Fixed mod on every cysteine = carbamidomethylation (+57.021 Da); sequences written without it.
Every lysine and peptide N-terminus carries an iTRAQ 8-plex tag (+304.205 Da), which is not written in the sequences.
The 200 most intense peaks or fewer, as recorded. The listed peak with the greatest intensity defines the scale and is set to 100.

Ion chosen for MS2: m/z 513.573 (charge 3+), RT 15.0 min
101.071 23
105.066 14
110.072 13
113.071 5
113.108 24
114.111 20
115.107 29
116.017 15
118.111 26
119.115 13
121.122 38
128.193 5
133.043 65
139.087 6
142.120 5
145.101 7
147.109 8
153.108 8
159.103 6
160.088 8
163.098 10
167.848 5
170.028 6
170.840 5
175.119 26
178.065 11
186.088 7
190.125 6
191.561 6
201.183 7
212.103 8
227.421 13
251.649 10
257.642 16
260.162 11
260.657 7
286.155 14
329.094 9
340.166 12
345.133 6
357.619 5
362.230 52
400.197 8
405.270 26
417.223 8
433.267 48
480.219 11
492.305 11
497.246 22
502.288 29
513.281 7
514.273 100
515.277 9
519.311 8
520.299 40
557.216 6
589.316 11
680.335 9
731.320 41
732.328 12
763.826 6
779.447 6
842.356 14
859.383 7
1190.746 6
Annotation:
175.119  y(1)+ +R
417.223  y(3)+ +NQ
257.642  y(4)++ +P
731.320  y(6)+ +GC
859.383  y(7)+ +Q
362.230  b(1)+ +G
433.267  b(2)+ +A
520.299  b(3)+ +S
680.335  b(4)+ +C
286.155  y(2)-NH3+
400.197  y(3)-NH3+
497.246  y(4)-NH3+
842.356  y(7)-NH3+
502.288  b(3)-H2O+
405.270  a(2)+
492.305  a(3)+
186.088  QG internal
212.103  PN internal
101.071  imm(Q)
133.043  imm(C(cam))
113.108  tag reporter
114.111  tag reporter
115.107  tag reporter
118.111  tag reporter
119.115  tag reporter
121.122  tag reporter
732.328  y(6)+ 13C
Assignment: GASCQGCPNQR, 99%
Modified residues: only the fixed ones
Chemical formula: C52[13C]7H99N22[15N]O21S2
Calculated monoisotopic mass: 1537.7032 Da
Explained intensity: 61%
Cleavages seen: 8 of 10
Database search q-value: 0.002
Protein match: Cytosolic Fe-S cluster assembly factor NUBP1 (NUBP1, A0A452DNB6)
Protein positions: 19-29
Neutral mass: 1537.697 Da

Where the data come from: Organism of origin: Capra hircus. Conditions of this sample: strain: Anhui white goat; material: ovary; itraq mix: prepubertal and pubertal ovaries. The peptides result from digestion with trypsin. Acquisition instrument: Q Exactive HF.